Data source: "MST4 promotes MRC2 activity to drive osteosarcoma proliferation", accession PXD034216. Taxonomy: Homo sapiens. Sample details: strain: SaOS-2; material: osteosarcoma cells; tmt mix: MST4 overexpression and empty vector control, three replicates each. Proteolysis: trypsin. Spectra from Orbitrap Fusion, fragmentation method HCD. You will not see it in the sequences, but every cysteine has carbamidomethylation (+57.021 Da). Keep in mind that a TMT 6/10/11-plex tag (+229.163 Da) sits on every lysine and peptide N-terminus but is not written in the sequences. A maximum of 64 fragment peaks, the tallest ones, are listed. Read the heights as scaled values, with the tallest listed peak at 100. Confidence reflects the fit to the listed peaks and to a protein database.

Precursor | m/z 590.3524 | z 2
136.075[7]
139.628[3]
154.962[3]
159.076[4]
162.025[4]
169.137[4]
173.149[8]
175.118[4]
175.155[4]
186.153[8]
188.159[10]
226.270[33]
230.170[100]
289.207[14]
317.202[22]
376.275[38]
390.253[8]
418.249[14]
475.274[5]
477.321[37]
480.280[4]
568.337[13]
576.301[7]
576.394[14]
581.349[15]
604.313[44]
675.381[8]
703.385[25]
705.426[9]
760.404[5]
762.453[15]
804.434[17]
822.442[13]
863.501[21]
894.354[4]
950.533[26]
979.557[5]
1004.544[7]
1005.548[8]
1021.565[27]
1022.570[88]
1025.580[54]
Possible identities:
1) STGEVTK (secure)
Modifications: only the fixed ones
Precursor error: -0.8 ppm
Cleavages seen: 6 of 6
Source protein: HBS1-like protein (HBS1L, Q9Y450)
Position in protein: 623-629
Precursor neutral mass: 1178.690 Da
Residues whose order the peaks leave open: none
Annotation: 376.275 y1, 477.321 y2, 576.394 y3, 705.426 y4, 762.453 y5, 863.501 y6, 317.202 b1, 418.249 b2, 475.274 b3, 604.313 b4, 703.385 b5, 804.434 b6, 289.207 a1, 390.253 a2, 581.349 parent-H2O++, 230.170 tag ion